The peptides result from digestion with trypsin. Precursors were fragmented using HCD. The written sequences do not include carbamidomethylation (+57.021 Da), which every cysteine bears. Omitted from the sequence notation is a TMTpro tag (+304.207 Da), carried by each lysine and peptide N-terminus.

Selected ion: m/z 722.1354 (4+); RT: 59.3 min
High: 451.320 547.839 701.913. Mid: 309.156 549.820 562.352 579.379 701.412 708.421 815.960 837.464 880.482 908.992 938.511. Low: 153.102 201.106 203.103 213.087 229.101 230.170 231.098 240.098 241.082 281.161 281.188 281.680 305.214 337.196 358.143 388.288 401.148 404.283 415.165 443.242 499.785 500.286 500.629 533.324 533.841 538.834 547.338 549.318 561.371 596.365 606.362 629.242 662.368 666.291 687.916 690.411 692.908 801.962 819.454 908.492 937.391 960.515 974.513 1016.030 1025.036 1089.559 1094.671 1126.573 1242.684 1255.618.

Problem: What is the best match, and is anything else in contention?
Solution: VEEKPPNPMEGMTEEQK 99%

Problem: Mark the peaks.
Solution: 201.106 -> int(PM-CO), 203.103 -> int(TE-CO), 213.087 -> int(TE-H2O), 229.101 -> int(PM), 231.098 -> int(TE), 281.680 -> y2-NH3^2, 305.214 -> intact tag, 309.156 -> int(PPN), 358.143 -> int(PME), 404.283 -> b1, 415.165 -> int(PMEG), 451.320 -> y1, 533.324 -> b2, 538.834 -> b4-H2O^2, 547.839 -> b4^2, 561.371 -> y2-H2O, 562.352 -> y2-NH3, 579.379 -> y2, 596.365 -> b5^2, 662.368 -> b3, 666.291 -> int(PPNPME), 690.411 -> y3-H2O, 692.908 -> b7-H2O^2, 701.913 -> b7^2, 708.421 -> y3, 815.960 -> b9^2, 819.454 -> y4-H2O, 837.464 -> y4, 880.482 -> b10^2, 908.992 -> b11^2, 938.511 -> y5, 974.513 -> b12^2, 1016.030 -> b13-H2O^2, 1025.036 -> b13^2, 1089.559 -> b14^2, 1094.671 -> b4, 1126.573 -> y7, 1255.618 -> y8

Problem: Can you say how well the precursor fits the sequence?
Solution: Calculation gives m/z 722.1356, hence an error of -0.3 ppm.

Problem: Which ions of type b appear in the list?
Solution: b1, b2, b3, b4, b5, b7, b9, b10, b11, b12, b13 and b14.